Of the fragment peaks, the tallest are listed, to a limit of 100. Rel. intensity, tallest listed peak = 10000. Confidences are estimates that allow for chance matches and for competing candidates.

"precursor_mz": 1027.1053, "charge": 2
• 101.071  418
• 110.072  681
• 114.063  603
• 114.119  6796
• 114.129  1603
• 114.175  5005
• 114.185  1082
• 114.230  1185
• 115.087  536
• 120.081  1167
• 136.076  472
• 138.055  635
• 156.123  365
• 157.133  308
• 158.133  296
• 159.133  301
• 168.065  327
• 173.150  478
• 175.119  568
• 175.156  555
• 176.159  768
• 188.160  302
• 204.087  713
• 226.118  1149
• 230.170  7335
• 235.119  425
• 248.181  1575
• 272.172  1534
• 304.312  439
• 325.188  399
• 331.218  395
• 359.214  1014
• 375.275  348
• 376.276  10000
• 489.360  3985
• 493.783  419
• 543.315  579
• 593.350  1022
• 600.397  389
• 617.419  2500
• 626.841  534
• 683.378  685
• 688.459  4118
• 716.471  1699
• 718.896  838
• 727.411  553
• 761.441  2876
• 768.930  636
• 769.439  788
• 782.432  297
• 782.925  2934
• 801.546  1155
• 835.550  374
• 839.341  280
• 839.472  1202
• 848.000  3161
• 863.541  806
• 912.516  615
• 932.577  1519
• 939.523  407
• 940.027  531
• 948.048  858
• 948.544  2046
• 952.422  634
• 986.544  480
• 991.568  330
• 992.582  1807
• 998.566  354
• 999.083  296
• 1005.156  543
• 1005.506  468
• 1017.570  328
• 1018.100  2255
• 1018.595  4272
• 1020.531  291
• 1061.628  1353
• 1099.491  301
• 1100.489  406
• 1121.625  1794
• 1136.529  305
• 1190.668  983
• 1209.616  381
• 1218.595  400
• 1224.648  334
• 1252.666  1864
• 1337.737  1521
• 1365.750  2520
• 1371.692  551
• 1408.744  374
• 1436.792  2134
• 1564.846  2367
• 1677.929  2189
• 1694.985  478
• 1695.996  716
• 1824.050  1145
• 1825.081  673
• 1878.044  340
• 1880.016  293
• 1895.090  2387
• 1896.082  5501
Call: [+229.1629]-EK[+229.1629]FEEMIAQIK[+229.1629] - confident, 99%
PTMs: a TMT 6/10/11-plex tag on the N-terminus, a TMT 6/10/11-plex tag on K2 and a TMT 6/10/11-plex tag on K11
Matched intensity: 55%
Stretches of unproven order: none
Peak identities:
376.276 → y1+
489.360 → y2+
617.419 → y3+
688.459 → y4+
801.546 → y5+
932.577 → y6+
1061.628 → y7+
1190.668 → y8+
1337.737 → y9+
1694.985 → y10+
848.000 → y10++
359.214 → b1+
716.471 → b2+
863.541 → b3+
992.582 → b4+
1121.625 → b5+
1252.666 → b6+
626.841 → b6++
1365.750 → b7+
683.378 → b7++
1436.792 → b8+
718.896 → b8++
1564.846 → b9+
782.925 → b9++
1677.929 → b10+
839.472 → b10++
600.397 → y3-NH3+
331.218 → a1+
835.550 → a3+
1018.100 → precursor-H2O++
1018.595 → precursor-NH3++
101.071 → imm(Q)
120.081 → imm(F)
230.170 → intact tag
1695.996 → y10+ isotope

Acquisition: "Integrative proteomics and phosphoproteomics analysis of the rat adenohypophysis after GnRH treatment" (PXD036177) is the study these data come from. The material is from Rattus norvegicus. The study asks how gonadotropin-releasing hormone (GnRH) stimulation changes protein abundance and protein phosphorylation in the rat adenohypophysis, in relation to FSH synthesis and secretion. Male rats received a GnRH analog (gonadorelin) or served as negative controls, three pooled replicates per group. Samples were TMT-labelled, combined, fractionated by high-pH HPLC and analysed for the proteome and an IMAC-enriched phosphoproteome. Conditions of this sample: material: adenohypophysis; multiplexed conditions: negative control and GnRH (gonadorelin) treated. The peptides result from digestion with trypsin. For these measurements the instrument was Q Exactive HF and fragmentation was done by HCD.